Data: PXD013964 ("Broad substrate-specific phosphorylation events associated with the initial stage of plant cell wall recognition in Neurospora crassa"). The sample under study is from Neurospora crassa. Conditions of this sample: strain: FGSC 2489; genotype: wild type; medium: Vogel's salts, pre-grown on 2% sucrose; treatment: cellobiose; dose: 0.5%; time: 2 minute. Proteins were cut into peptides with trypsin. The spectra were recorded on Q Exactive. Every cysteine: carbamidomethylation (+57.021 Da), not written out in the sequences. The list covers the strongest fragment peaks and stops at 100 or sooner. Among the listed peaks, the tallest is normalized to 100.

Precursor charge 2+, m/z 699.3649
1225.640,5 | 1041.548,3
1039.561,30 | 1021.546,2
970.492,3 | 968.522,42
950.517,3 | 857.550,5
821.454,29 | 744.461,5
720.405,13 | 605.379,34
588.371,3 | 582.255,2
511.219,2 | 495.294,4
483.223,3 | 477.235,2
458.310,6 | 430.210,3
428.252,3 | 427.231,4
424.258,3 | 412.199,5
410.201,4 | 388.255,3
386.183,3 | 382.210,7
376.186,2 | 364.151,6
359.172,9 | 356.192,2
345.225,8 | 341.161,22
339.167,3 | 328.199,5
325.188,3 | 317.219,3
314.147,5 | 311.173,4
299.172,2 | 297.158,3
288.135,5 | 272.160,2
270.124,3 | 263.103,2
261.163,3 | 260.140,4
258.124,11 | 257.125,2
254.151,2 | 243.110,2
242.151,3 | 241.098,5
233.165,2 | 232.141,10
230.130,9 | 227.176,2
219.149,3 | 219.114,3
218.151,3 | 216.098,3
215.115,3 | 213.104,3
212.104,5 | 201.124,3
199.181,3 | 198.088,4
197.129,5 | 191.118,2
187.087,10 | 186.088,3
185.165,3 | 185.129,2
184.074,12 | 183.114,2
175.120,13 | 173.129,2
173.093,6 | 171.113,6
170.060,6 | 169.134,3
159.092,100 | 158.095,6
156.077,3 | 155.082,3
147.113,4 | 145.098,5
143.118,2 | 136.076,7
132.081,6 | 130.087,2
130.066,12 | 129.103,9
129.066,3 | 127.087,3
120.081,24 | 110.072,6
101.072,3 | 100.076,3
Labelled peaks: 120.08 (imm F), 143.12 (internal LG-CO), 145.10 (a2), 155.08 (b2-H2O), 158.10 (y1-NH3), 159.09 (imm W), 171.11 (internal LG), 173.09 (b2), 175.12 (y1), 191.12 (internal AF-CO), 199.18 (internal IL-CO), 215.12 (y2-NH3), 219.11 (internal AF), 227.18 (internal IL), 230.13 (internal WA-CO), 232.14 (y2), 233.17 (internal FI-CO), 258.12 (internal WA), 260.14 (internal TW-CO), 261.16 (internal FI), 263.10 (internal DF), 270.12 (internal TW-H2O), 288.14 (internal TW), 328.20 (y3-NH3), 341.16 (b3-H2O), 345.23 (y3), 359.17 (b3), 364.15 (internal FTD), 376.19 (internal DFI), 412.20 (b4-H2O), 430.21 (b4), 458.31 (y4), 477.24 (internal TDFI), 511.22 (internal FTDF), 605.38 (y5), 720.41 (y6), 821.45 (y7), 950.52 (y8-H2O), 968.52 (y8), 1021.55 (y9-H2O), 1039.56 (y9), 1225.64 (y10)
Candidate: ATWAFTDFILGR
Chance of being right: 99%
Alternatives: none close
Modified residues: none
Molecular formula: C67H96N16O17
Monoisotopic mass: 1396.7139 Da
Precursor mass error: +0.9 ppm
Cleavages seen: 10 of 11
Protein's organism: Neurospora crassa
Order not shown by the fragments: A1-T2